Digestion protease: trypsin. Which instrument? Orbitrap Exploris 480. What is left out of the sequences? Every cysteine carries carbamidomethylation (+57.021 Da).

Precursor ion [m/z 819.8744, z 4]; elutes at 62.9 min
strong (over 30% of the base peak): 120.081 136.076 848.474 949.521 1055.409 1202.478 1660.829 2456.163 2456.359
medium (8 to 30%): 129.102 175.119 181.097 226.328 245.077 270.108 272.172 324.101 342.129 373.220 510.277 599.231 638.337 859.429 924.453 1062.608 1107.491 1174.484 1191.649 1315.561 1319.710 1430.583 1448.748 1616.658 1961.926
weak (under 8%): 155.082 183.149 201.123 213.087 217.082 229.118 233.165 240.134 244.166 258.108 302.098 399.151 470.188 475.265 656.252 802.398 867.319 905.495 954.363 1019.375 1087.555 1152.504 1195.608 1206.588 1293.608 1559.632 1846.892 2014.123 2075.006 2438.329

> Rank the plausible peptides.
YCEERESTFLDEGPDEQEITPLQHTPR (confidence 0.99)

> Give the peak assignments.
848.474 is y7, 120.081 is imm. F, 136.076 is imm. Y, 949.521 is y8, 1202.478 is b9, 1660.829 is y14, 1055.409 is b8, 1174.484 is a9, 1191.649 is y10, 1062.608 is y9, 859.429 is y15²⁺, 510.277 is y4, 272.172 is y2, 1961.926 is y17, 373.220 is y3, 638.337 is y5, 1430.583 is b11, 175.119 is y1, 324.101 is b2, 1315.561 is b10, 342.129 is internal PDE, 1319.710 is y11, 599.231 is internal PDEQE, 270.108 is internal GPD, 245.077 is internal DE, 1616.658 is b13, 1448.748 is y12, 213.087 is internal PD, 954.363 is b7, 475.265 is y8²⁺, 1846.892 is y16, 399.151 is internal DEGP, 229.118 is internal LD, 470.188 is internal PDEQ, 1559.632 is b12, 2075.006 is y18, 258.108 is internal EQ, 302.098 is internal DEG, 217.082 is internal ES, 155.082 is internal GP, 201.123 is internal LD-CO